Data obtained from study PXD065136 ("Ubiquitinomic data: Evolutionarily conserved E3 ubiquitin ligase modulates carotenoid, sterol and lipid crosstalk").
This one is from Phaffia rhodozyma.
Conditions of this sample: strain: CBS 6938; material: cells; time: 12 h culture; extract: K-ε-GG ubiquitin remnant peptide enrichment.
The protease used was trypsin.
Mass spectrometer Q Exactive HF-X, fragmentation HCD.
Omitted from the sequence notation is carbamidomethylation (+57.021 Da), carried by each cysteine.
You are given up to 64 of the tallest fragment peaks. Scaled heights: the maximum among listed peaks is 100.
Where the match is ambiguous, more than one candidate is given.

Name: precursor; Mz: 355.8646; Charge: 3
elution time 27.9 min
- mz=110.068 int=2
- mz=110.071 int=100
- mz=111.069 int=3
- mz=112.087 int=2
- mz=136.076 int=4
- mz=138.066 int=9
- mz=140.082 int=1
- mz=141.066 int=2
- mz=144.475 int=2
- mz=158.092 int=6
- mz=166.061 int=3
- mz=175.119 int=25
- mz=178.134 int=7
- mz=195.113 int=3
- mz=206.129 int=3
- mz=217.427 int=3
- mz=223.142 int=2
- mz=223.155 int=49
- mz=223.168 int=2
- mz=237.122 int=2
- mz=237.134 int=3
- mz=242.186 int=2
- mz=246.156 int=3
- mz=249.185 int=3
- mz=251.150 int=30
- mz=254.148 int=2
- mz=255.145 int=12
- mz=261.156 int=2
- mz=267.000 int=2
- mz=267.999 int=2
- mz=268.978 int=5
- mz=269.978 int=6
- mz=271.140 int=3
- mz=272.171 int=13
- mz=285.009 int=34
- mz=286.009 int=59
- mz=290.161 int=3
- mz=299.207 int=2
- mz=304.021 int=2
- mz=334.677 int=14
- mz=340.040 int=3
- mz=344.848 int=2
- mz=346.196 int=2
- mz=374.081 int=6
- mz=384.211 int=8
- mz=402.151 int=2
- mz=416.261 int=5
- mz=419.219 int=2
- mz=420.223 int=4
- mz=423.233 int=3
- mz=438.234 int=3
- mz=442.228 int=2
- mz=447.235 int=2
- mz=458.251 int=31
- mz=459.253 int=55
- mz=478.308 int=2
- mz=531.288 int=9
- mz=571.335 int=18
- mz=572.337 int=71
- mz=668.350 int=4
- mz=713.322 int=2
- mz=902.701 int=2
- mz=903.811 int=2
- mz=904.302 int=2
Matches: {"NALVHDGLAR": "99%"}
Mods: none; Formula: C45H76N16O14; Calculated monoisotopic mass: 1064.5727 Da; Mass error: -0.7 ppm; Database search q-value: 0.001; Protein: 40S ribosomal protein S12 (A0A0F7SMC9); Residues: 40-49; Protein's organism: Phaffia rhodozyma; Measured neutral mass: 1064.572 Da; Order not shown by the fragments: N1-L3, G7-L8
Annotated peaks:
110.07	imm H
112.09	imm R-17
158.09	a2
175.12	y1
246.16	y2
334.68	y6(2+)
384.21	y7(2+)
416.26	y4
531.29	y5
668.35	y6